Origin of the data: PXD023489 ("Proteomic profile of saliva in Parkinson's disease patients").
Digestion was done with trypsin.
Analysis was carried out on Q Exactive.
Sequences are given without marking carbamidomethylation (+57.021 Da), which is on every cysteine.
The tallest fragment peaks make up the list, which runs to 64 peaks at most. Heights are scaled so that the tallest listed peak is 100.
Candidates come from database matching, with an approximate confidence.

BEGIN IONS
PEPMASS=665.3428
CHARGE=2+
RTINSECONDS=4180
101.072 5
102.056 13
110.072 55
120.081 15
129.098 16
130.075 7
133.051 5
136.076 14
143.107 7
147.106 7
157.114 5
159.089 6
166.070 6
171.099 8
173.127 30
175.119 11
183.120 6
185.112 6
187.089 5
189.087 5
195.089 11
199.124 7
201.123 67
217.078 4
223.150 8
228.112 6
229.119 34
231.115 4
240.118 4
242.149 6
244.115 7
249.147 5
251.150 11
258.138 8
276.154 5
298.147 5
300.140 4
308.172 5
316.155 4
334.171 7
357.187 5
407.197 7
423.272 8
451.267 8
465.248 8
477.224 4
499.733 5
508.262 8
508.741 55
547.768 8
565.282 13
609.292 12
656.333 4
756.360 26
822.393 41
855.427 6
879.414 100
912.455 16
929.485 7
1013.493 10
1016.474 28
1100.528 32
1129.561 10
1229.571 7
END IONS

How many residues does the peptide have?
12 residues in total.

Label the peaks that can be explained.
175.12  y1
477.22  y4
822.39  y7
879.41  y8
1016.47  y9
508.74  y9++
1129.56  y10
565.28  y10++
201.12  b2
451.27  b4
499.73  y9-H2O++
173.13  a2
423.27  a4
656.33  prec-H2O++
195.09  internal HG
251.15  internal LH
308.17  internal LHG
110.07  immonium H
120.08  immonium F

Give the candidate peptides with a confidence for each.
SILHGPTFAACR
Certainty: 99%

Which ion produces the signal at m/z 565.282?
Identity of m/z 565.282: y10++ - the last 10 residues (LHGPTFAACR), charge 2+.

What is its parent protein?
Mucin-5B (MUC5B, Q9HC84), residues 1086 to 1097.

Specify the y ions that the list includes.
y1, y4, y7, y8, y9 and y10.